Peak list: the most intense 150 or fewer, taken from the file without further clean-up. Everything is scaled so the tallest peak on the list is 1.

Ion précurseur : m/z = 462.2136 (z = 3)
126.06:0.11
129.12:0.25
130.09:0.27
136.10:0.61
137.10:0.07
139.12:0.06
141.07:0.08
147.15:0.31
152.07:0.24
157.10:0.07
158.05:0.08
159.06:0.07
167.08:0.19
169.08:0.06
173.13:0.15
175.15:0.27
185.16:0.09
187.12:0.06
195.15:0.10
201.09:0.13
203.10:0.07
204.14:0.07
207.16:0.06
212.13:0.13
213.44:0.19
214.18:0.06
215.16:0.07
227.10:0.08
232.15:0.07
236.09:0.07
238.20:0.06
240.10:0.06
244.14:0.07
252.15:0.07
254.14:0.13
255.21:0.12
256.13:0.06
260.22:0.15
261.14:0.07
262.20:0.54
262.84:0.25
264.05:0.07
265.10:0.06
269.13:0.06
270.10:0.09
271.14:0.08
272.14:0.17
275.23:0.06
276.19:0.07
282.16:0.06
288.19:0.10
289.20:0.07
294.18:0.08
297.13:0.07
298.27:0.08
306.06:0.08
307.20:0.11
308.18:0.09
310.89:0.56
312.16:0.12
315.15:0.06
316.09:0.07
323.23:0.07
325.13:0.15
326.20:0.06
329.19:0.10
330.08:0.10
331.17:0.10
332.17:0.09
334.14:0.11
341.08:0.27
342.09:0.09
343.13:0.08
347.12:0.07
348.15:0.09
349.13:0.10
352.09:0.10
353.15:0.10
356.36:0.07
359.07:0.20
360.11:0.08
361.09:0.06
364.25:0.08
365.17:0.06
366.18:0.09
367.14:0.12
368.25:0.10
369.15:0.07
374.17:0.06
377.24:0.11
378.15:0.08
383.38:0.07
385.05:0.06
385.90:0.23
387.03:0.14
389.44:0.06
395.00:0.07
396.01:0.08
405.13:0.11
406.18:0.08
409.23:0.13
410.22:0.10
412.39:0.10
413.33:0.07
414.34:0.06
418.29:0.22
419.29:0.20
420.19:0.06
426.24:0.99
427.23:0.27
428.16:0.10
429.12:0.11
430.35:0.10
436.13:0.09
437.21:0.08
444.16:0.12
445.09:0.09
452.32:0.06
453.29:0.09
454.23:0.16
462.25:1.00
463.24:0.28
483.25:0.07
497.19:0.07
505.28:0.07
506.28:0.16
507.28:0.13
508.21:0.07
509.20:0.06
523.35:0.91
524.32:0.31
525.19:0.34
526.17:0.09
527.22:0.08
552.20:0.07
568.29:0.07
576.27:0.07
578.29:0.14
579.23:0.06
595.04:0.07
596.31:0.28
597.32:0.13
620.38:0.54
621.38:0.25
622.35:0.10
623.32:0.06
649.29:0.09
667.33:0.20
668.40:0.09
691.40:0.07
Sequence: S(+79.97)PSAEAAAPPPGPR [0.80]; else SPS(+79.97)AEAAAPPPGPR [0.20]
The site of the modification is ambiguous.
Organism: Mus musculus
Neutral mass: 1383.619 Da
Fragment assignments, taking the likeliest candidate:
- b2-H3PO4, 167.08
- y1, 175.15
- b3-H3PO4 or y2-H2O, 254.14
- y5++, 262.20
- y2, 272.14
- y6++, 310.89
- b4-H3PO4, 325.13
- y3, 329.19
- b3-H2O or b8-H3PO4++, 334.14
- b3, 352.09
- y4, 426.24
- y4 13C, 427.23
- b5-H3PO4, 454.23
- y5, 523.35
- y5 13C, 524.32
- b6-H3PO4, 525.19
- b6-H3PO4 13C, 526.17
- b5, 552.20
- y6, 620.38
- y6 13C, 621.38
- y7, 691.40

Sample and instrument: The sample was prepared from Mus musculus. MS used: Orbitrap Fusion Lumos. Expect fragment mass errors of up to 0.5 m/z.